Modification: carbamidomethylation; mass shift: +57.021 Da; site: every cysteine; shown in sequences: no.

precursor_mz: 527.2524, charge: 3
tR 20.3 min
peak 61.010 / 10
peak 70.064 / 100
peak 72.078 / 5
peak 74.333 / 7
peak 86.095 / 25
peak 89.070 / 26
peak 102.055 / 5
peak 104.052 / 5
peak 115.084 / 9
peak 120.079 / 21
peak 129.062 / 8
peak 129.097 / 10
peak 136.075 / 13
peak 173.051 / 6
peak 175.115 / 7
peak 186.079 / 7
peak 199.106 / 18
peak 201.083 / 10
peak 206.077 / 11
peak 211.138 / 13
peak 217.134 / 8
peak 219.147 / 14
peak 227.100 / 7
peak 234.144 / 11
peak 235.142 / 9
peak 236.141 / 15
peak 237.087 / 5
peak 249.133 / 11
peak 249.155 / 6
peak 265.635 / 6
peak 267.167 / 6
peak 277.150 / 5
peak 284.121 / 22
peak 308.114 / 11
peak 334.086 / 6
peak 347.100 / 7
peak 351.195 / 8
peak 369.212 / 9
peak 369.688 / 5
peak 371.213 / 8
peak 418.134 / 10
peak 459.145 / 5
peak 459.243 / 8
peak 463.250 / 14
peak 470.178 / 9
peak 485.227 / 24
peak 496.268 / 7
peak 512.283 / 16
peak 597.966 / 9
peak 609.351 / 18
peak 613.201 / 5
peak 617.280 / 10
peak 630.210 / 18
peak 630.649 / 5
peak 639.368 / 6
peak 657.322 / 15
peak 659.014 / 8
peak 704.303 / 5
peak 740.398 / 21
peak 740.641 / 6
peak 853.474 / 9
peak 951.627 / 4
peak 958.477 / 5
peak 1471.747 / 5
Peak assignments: 234.14 y2 +SK, 496.27 y4 +YV, 609.35 y5 +L, 740.40 y6 +M, 853.47 y7 +L, 347.10 b3 +ACD, 630.21 b6 +PEG, 129.10 y1-18, 284.12 PEG internal, 463.25 LYVS internal, 70.06 imm(P), 72.08 imm(V), 86.10 imm(L/I), 102.06 imm(E), 104.05 imm(M), 136.08 imm(Y)
Match: ACDPEGPLMLYVSK
Confidence: very strong
Chemical formula: C69H110N16O22S2
Theoretical neutral mass: 1578.7422 Da
Explained intensity: 40%
Backbone bonds with an ion: 7 of 13
Precursor neutral mass: 1578.735 Da
Stretches of unproven order: A1-D3, P4-G6, Y11-V12, S13-K14

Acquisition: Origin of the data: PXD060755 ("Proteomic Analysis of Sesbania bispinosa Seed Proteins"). Sample details: organism: Sesbania bispinosa; material: seed; extract: Tris-HCl buffer extract, ammonium sulfate precipitated, SDS-PAGE in-gel tryptic digest. The peptides result from digestion with trypsin. The peptides were measured on 6540 Q-TOF LC/MS.